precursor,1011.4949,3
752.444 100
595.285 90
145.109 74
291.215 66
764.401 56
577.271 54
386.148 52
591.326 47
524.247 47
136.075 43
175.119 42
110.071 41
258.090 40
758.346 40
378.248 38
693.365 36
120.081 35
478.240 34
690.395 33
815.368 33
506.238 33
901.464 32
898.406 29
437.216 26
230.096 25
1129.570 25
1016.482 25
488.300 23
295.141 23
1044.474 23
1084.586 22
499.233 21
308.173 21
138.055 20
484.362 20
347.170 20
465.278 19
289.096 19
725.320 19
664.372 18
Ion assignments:
291.22: y1+
378.25: y2+
465.28: y3+
693.37: y5+
764.40: y6+
901.46: y7+
1016.48: y8+
1129.57: y9+
308.17: b1+
437.22: b2+
524.25: b3+
595.29: b4+
758.35: b5+
815.37: b6+
1044.47: b8+
506.24: b3-H2O+
577.27: b4-H2O+
898.41: b7-H2O+
230.10: internal PC[Carbamidomethyl]-CO
258.09: internal PC[Carbamidomethyl]
289.10: internal C[Carbamidomethyl]Q
386.15: internal PC[Carbamidomethyl]Q
499.23: internal PC[Carbamidomethyl]QL
110.07: imm. H
120.08: imm. F
136.08: imm. Y
145.11: whole tag
Best hit: [iTRAQ4plex]-YESAYGTQFTPC[Carbamidomethyl]QLLLDHANNSSK[iTRAQ4plex]
Confidence: 99%
Other candidates: none
PTMs: an iTRAQ 4-plex tag on the N-terminus, carbamidomethylation on C12 and an iTRAQ 4-plex tag on K24; Theoretical neutral mass: 3031.4589 Da; Intensity explained: 71%; Backbone bonds with an ion: 15 of 23; Protein's organism: Mus musculus; Measured neutral mass: 3031.463 Da

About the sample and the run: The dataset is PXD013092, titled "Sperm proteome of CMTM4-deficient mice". Taxonomy: Mus musculus. For digestion, trypsin was used. Instrument for these spectra: Q Exactive.